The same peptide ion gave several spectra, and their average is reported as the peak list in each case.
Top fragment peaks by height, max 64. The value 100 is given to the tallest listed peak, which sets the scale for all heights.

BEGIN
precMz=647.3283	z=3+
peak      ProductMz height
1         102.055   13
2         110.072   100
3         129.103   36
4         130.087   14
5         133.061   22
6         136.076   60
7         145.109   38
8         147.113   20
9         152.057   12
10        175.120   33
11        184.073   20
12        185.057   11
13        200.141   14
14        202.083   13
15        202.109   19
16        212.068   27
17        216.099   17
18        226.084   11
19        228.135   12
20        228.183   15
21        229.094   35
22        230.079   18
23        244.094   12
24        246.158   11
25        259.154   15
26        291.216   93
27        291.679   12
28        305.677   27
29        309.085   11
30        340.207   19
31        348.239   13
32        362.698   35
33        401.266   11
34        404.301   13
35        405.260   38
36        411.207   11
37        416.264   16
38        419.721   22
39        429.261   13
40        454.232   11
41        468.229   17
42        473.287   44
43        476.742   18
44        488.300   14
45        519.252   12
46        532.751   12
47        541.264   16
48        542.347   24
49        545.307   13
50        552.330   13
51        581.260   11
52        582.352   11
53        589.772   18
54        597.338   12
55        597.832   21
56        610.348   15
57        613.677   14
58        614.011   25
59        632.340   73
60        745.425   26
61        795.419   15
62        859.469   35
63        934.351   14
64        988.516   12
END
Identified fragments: 175.12 [y1], 416.26 [y3], 545.31 [y4], 632.34 [y5], 745.43 [y6], 859.47 [y7], 988.52 [y8], 246.16 [b1], 473.29 [b3], 610.35 [b4], 305.68 [b4++], 362.70 [b5++], 419.72 [b6++], 476.74 [b7++], 541.26 [b8++], 411.21 [b6-NH3++], 468.23 [b7-NH3++], 532.75 [b8-NH3++], 589.77 [b9-NH3++], 582.35 [a4], 102.06 [immonium E], 110.07 [immonium H], 145.11 [tag ion]
ID: (+144.10)-TLNHNNNENISEQIR
Confidence: high
Molecular formula: C76[13C]3H130N27[15N]O29
Calculated monoisotopic mass: 1938.9630 Da

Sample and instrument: Source species: Plasmodium falciparum. The method of fragmentation was HCD.